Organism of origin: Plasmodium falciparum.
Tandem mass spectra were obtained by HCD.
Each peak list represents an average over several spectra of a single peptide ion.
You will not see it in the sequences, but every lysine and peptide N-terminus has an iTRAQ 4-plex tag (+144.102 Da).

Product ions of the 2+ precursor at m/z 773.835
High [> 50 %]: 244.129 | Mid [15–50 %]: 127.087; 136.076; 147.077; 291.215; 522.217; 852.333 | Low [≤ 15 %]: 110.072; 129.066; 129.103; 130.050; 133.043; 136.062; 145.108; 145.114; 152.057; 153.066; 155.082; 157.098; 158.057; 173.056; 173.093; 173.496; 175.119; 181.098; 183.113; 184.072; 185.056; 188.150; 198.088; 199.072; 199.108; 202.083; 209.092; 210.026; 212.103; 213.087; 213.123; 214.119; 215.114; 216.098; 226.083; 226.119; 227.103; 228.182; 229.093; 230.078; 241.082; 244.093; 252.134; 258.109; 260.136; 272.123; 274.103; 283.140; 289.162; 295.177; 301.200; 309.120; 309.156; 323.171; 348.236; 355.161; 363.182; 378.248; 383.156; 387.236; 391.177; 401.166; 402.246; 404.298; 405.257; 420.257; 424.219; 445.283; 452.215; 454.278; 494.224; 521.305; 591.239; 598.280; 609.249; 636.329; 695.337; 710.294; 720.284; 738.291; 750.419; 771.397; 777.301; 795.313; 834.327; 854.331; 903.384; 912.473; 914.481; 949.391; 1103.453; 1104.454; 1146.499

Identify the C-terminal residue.
Glutamine [Q].

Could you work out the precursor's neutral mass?
M = (m/z − 1.00728) × 2 = 1545.655 Da.

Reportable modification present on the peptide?
No, nothing to report.

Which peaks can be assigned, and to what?
127.087 internal GP-CO | 129.066 y1-H2O | 130.050 y1-NH3 | 145.108 whole tag | 147.077 y1 | 155.082 internal GP | 212.103 internal GGP | 226.083 internal EGG-H2O | 226.119 y2-H2O | 227.103 y2-NH3 | 244.093 internal EGG | 244.129 y2 | 252.134 internal GPP | 258.109 internal GAE | 260.136 b1 | 274.103 internal SEG | 309.156 internal GGPP | 323.171 internal PPGA | 355.161 y3-H2O | 363.182 a2 | 391.177 b2 | 452.215 internal PPGAE | 494.224 a3 | 522.217 b3 | 591.239 b4-H2O | 598.280 y6 | 609.249 b4 | 695.337 y7 | 710.294 a5 | 720.284 b5-H2O | 738.291 b5 | 777.301 b6-H2O | 795.313 b6 | 834.327 b7-H2O | 852.333 b7 | 949.391 b8 | 1103.453 b10 | 1104.454 b10 iso1

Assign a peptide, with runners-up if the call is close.
- DMMSEGGPPGAEPQ 99%

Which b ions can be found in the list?
b1, b2, b3, b4, b5, b6, b7, b8 and b10.

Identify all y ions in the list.
y1, y2, y6 and y7.